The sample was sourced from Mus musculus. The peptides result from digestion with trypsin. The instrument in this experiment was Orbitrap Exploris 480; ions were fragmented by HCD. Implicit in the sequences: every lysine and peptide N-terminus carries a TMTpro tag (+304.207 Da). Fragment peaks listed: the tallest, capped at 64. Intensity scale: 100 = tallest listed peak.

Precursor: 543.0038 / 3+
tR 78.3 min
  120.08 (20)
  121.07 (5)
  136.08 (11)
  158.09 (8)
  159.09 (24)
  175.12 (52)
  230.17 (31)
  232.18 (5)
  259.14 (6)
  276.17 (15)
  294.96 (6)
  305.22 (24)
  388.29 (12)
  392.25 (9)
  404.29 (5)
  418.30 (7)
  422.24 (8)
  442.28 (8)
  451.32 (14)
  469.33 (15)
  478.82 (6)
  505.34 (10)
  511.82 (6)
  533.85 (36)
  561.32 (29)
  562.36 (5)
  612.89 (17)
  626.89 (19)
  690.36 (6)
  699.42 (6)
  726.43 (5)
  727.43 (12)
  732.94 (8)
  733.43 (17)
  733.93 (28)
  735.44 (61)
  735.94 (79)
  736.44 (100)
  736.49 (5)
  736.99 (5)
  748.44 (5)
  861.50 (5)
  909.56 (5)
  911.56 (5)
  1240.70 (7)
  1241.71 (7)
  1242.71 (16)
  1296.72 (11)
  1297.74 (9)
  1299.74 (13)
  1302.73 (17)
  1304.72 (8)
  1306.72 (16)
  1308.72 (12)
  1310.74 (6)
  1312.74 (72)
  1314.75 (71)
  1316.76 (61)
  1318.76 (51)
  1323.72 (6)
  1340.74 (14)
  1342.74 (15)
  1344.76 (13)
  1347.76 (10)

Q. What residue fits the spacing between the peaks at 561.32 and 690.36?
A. Peak-to-peak difference 129.04; matches glutamate (E), residue mass 129.04.

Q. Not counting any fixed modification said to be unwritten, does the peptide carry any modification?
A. No reportable modification.

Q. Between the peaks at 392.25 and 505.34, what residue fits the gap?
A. The gap comes to 113.09. The residue that fits is leucine or isoleucine (L/I), residue mass 113.08.

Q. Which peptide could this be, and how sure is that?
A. SLKEWVTR - 99%

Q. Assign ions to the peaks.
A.
- 175.12: y1
- 276.17: y2
- 561.32: y4
- 690.36: y5
- 392.25: b1
- 505.34: b2
- 469.33: b3^2+
- 533.85: b4^2+
- 626.89: b5^2+
- 158.09: y1-NH3
- 259.14: y2-NH3
- 159.09: Imm-W
- 305.22: cleaved tag

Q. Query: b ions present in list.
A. b1, b2, b3, b4 and b5.

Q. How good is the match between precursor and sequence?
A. The calculated m/z equals 542.9990; accordingly, the error equals +8.9 ppm.

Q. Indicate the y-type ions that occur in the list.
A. y1, y2, y4 and y5.